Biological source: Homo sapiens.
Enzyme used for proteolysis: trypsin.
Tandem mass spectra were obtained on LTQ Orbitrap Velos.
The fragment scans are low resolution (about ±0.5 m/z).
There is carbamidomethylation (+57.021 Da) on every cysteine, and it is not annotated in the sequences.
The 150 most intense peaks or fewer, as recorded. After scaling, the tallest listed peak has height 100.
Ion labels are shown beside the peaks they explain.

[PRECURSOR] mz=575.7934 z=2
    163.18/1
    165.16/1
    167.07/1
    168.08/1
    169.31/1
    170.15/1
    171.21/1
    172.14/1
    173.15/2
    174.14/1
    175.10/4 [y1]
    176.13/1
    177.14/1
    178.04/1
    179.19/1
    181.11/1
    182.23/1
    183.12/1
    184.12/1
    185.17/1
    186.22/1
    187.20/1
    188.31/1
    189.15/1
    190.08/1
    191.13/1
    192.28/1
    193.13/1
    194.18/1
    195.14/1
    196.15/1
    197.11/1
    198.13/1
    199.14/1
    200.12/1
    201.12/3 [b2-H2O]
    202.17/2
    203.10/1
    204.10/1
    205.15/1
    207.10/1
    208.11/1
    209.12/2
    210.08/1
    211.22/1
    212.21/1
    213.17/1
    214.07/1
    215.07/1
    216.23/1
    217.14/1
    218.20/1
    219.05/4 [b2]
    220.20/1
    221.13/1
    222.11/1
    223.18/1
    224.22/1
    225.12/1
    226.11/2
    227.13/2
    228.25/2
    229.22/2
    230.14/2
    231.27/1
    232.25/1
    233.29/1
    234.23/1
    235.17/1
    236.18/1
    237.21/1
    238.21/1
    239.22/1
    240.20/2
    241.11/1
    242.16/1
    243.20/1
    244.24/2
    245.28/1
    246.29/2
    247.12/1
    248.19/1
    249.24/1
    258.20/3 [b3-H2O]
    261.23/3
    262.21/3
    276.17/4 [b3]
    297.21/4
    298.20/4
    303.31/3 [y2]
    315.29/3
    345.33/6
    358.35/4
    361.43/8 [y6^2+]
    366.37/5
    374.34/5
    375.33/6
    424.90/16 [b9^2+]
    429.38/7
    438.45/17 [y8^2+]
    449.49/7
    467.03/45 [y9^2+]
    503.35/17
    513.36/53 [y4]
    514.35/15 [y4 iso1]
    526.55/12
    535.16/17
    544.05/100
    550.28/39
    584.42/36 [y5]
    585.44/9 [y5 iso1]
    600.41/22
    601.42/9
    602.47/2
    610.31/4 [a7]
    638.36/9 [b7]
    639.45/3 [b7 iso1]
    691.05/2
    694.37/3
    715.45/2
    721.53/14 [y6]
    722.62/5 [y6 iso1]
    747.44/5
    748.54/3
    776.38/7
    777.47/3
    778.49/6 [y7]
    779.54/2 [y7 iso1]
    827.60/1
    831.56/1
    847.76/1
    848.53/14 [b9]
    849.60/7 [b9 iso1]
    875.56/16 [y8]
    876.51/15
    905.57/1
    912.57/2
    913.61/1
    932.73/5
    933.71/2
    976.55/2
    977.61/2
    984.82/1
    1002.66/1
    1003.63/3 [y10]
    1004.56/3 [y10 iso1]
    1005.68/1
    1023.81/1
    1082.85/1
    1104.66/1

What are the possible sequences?
M[Oxidation]AGPGHAPLQR
ID confidence: 99%
Other candidates: none in contention

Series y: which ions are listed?
y1, y2, y4, y5, y6, y7, y8, y9 and y10.

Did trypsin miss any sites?
It has none.

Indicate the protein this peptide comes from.
Protein FAM83G (FAM83G, A6ND36), residues 546 to 556.